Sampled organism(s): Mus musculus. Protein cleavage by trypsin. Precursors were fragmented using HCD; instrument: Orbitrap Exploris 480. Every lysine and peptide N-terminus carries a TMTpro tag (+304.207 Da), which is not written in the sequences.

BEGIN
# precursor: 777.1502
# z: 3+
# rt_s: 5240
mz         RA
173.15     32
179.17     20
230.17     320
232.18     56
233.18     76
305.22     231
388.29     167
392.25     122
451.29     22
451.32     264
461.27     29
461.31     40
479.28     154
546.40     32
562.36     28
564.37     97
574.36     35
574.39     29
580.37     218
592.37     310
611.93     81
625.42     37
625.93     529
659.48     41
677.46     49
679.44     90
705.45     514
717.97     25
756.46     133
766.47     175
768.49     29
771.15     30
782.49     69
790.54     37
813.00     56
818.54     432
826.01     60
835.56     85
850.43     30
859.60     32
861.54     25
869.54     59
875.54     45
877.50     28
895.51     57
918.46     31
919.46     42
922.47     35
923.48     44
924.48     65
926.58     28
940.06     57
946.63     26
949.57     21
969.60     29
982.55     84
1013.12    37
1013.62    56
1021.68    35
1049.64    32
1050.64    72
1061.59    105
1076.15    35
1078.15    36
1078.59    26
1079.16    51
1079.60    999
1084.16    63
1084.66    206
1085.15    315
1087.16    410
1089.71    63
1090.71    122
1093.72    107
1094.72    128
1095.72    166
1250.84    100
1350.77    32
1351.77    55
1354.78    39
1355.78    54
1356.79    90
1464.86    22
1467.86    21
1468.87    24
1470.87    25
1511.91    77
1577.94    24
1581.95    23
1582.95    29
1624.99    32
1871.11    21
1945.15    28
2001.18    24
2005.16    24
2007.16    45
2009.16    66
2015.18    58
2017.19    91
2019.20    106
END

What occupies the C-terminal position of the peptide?
Lysine, i.e. K.

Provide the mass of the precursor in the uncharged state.
The value is 2328.429 Da, the product of (m/z − 1.00728) and 3.

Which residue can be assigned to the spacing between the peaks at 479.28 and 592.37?
The gap equals 113.09 and corresponds to leucine or isoleucine (L/I), which has a residue mass of 113.08.

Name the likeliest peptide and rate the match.
SSILIKPSESVEK - confident, 99%

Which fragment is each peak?
ion	m/z
y1	451.32
y2	580.37
y3	679.44
y4	766.47
y5	895.51
y6	982.55
y7	1079.60
y8	1511.91
y8 2+	756.46
y9	1624.99
y9 2+	813.00
y10 2+	869.54
y12 2+	969.60
b1	392.25
b2	479.28
b3	592.37
b4	705.45
b5	818.54
b6	1250.84
b6 2+	625.93
b8 2+	717.97
b9 2+	782.49
b10 2+	826.01
b11 2+	875.54
b12 2+	940.06
y2-H2O	562.36
y5-H2O	877.50
y7-H2O	1061.59
b2-H2O	461.27
b3-H2O	574.36
a2	451.29
a3	564.37
a4	677.46
a5	790.54
prec-H2O 3+	771.15
int. IK	546.40
int. LIK	659.48
tag ion	305.22

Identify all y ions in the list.
y1, y2, y3, y4, y5, y6, y7, y8, y9, y10 and y12.

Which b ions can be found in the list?
b1, b2, b3, b4, b5, b6, b8, b9, b10, b11 and b12.